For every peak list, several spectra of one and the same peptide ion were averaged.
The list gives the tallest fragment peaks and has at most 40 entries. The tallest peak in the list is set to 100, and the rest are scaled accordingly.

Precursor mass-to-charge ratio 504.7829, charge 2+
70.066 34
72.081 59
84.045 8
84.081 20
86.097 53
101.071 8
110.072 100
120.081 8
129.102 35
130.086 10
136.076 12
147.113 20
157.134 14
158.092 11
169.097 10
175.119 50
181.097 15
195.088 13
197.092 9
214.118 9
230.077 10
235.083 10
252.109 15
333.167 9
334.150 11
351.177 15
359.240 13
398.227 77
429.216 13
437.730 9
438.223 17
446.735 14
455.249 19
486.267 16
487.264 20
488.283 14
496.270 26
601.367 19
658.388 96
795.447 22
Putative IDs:
  VNHGLELAR (99%)
Modified residues: none
Molecular formula: C43H73N15O13
Calculated monoisotopic mass: 1007.5512 Da
Cleavages seen: 7 of 8
Taxon: Escherichia coli
Residues whose order the peaks leave open: L7-A8
Peak labels: V immonium at 72.08, E-H2O immonium at 84.05, L/I immonium at 86.10, H immonium at 110.07, y1-NH3 at 158.09, y1 at 175.12, internal-HG at 195.09, b2-NH3 at 197.09, b2 at 214.12, internal-NH at 252.11, b3-H2O at 333.17, b3-NH3 at 334.15, b3 at 351.18, y3 at 359.24, y7(2+) at 398.23, y8-NH3(2+) at 446.74, y8(2+) at 455.25, y4 at 488.28, precursor-NH3(2+) at 496.27, y5 at 601.37, y6 at 658.39, y7 at 795.45

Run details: The sample was obtained from Escherichia coli. The method of fragmentation was HCD.